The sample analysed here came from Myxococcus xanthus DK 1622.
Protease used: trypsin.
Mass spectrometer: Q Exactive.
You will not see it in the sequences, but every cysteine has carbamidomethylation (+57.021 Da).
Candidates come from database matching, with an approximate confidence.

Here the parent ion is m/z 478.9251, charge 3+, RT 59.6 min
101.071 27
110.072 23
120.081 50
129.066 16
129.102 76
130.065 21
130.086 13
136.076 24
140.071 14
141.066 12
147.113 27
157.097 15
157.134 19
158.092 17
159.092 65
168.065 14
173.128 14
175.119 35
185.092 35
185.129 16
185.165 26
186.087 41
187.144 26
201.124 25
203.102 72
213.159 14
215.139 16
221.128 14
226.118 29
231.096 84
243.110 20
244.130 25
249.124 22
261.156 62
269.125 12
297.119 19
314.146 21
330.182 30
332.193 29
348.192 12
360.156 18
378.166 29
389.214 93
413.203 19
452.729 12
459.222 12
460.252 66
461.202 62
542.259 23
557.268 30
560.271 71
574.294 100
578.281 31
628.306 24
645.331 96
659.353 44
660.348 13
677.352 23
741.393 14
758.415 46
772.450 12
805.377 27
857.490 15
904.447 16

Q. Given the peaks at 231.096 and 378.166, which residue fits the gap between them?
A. The step is 147.070; phenylalanine (F) has residue mass 147.068 and matches it.

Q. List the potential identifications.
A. TEFTVVLANAGANK (99%)

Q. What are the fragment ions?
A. 101.07 = internal-AG-28, 120.08 = imm. F, 129.07 = internal-AG, 129.10 = y1-18, 130.09 = y1-17, 147.11 = y1, 157.13 = internal-LA-28, 158.09 = internal-AN-28, 173.13 = internal-TV-28, 185.13 = internal-LA, 185.17 = internal-VL-28, 186.09 = internal-AN, 201.12 = internal-TV, 203.10 = a2, 213.16 = internal-VL, 221.13 = internal-FT-28, 231.10 = b2, 243.11 = internal-NAG, 244.13 = y2-17, 249.12 = internal-FT, 261.16 = y2, 314.15 = internal-ANAG, 330.18 = internal-FTV-18, 332.19 = y3, 348.19 = internal-FTV, 360.16 = b3-18, 378.17 = b3, 389.21 = y4, 460.25 = y5, 461.20 = b4-18, 557.27 = y6-17, 560.27 = b5-18, 574.29 = y6, 578.28 = b5, 628.31 = y7-17, 645.33 = y7, 677.35 = b6, 741.39 = y8-17, 758.42 = y8, 857.49 = y9

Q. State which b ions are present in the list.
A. b2, b3, b5 and b6.

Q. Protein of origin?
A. Large ribosomal subunit protein bL12 (rplL, Q1D7U4), residues 54 to 67.